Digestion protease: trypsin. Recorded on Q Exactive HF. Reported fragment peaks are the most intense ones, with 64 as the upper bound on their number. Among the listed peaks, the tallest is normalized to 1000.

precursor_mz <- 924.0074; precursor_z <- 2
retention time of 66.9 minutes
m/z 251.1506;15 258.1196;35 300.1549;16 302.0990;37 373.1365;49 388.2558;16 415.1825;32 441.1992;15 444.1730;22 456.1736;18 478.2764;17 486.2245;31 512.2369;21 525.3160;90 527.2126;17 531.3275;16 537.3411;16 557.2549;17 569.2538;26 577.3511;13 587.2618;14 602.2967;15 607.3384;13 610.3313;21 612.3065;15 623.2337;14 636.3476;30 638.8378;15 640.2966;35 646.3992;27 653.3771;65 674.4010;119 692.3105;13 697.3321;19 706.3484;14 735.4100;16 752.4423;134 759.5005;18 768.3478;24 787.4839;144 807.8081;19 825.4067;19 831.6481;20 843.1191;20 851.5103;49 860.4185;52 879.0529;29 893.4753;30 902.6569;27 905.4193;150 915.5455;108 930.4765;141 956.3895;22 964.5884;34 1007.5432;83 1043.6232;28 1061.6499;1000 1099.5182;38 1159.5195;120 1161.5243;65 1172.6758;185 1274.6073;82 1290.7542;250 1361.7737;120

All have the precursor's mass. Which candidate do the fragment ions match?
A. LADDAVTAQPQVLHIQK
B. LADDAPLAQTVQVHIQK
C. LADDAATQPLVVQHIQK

C, peptide LADDAATQPLVVQHIQK. Matching b and y ions: 6 for A, 8 for B and 14 for C.

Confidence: 99%
Fragment ions:
388.2558 → y3 +IQK
525.3160 → y4 +H
653.3771 → y5 +Q
752.4423 → y6 +V
851.5103 → y7 +V
964.5884 → y8 +L
1061.6499 → y9 +P
531.3275 → y9++
1290.7542 → y11 +TQ
1361.7737 → y12 +A
300.1549 → b3 +LAD
415.1825 → b4 +D
486.2245 → b5 +A
557.2549 → b6 +A
636.3476 → y5-NH3
735.4100 → y6-NH3
1172.6758 → y10-NH3
640.2966 → b7-H2O
768.3478 → b8-H2O
251.1506 → int. HI
302.0990 → int. ADD
373.1365 → int. ADDA
478.2764 → int. VQHI
537.3411 → int. PLVVQ
674.4010 → int. PLVVQH